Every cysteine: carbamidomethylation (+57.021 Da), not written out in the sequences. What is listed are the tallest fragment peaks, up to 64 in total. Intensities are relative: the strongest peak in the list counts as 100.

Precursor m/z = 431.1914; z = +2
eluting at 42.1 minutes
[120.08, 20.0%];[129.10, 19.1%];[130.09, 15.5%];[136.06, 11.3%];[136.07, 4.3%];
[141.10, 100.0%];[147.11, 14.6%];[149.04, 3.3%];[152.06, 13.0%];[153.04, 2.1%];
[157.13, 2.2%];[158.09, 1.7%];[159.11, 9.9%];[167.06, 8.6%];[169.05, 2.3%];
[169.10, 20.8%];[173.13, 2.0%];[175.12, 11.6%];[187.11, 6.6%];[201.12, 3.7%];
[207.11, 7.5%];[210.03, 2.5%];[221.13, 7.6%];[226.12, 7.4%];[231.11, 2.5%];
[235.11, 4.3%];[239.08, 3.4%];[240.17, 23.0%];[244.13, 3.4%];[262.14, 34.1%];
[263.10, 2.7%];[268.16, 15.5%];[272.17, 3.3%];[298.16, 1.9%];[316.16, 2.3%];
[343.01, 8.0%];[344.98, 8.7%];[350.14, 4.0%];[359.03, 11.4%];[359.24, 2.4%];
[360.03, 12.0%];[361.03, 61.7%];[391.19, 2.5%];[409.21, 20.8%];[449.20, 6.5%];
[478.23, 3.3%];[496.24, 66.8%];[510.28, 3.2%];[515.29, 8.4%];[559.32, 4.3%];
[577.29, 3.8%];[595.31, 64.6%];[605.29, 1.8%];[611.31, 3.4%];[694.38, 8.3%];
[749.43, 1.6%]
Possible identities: {"S[Phospho]VVSFDK": "99%"}
Formula: C35H57N8O15P
Calculated monoisotopic mass: 860.3681 Da
Mass error: +0.2 ppm
Matched intensity: 51%
Cleavages seen: 6 of 6
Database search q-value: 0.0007
Protein: Scaffold attachment factor B1 (Safb, D3YXK2)
Observed mass: 860.368 Da
Residues the ladder does not order: none
Ion assignments: 147.11 y1 | 262.14 y2 | 409.21 y3 | 496.24 y4 | 595.31 y5 | 298.16 y5++ | 694.38 y6 | 129.10 y1-H2O | 130.09 y1-NH3 | 244.13 y2-H2O | 391.19 y3-H2O | 478.23 y4-H2O | 577.29 y5-H2O | 169.10 b2-H3PO4 | 268.16 b3-H3PO4 | 239.08 a2 | 159.11 internal VS-CO | 187.11 internal VS | 207.11 internal SF-CO | 235.11 internal SF | 263.10 internal FD | 350.14 internal SFD | 449.20 internal VSFD | 120.08 imm. F

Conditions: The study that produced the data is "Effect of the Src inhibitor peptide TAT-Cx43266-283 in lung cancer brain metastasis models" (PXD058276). Species sampled: Mus musculus. Sample conditions: extract: phosphopeptides (titanium dioxide enrichment). Cleavage enzyme: trypsin. Data were collected on Q Exactive.